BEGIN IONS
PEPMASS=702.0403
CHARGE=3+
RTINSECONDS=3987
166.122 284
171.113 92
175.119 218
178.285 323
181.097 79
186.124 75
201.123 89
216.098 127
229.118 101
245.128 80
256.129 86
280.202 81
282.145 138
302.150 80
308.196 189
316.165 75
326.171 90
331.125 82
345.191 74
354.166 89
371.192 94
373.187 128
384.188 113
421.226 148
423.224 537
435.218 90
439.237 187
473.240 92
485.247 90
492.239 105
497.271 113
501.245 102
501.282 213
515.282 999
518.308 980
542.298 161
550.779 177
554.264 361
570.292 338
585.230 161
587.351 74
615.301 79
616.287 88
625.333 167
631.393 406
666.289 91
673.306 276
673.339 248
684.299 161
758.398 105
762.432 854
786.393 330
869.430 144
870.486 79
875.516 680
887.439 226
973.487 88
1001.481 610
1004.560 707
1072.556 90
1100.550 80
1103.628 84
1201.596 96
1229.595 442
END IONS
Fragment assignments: 175.119 y1 +R | 518.308 y4 +PFV | 631.393 y5 +I | 762.432 y6 +M | 875.516 y7 +I | 1004.560 y8 +E | 1103.628 y9 +V | 485.247 b4 | 616.287 b5 +M | 673.306 b6 +G | 786.393 b7 +L | 887.439 b8 +T | 1001.481 b9 +N | 501.245 b9(2+) | 1100.550 b10 +V | 550.779 b10(2+) | 1229.595 b11 +E | 615.301 b11(2+) | 501.282 y4-17 | 869.430 b8-18 | 435.218 b8-18(2+) | 492.239 b9-18(2+) | 758.398 a7 | 973.487 a9 | 1072.556 a10 | 1201.596 a11 | 171.113 internal GL | 201.123 internal VE-28 | 216.098 internal TN | 229.118 internal VE | 245.128 internal PF | 473.240 internal VEIM
Peptide: VRNDMGLTNVEIMIPFVR
Estimated confidence: almost certain, 99%
Other possibilities: none found
Modified residues: none | Error: +1.0 ppm | Intensity explained: 57% | Bonds covered: 12 of 17 | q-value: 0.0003 | Organism: Escherichia coli | Precursor neutral mass: 2103.099 Da | Stretches of unproven order: V1-D4, P15-V17

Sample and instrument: Sample organism: Escherichia coli. Sample conditions: run type: fraction series; strain: K12; material: affinity pull-down eluate from cell lysate; genotype: SPA-tagged nusG; treatment: anti-FLAG pull-down, bait NusG; extract: sulfo-SDA crosslinked tryptic peptides, peptide size exclusion fraction; fraction: SEC fraction 08. Digestion was done with trypsin. The spectra were recorded on Orbitrap Fusion Lumos.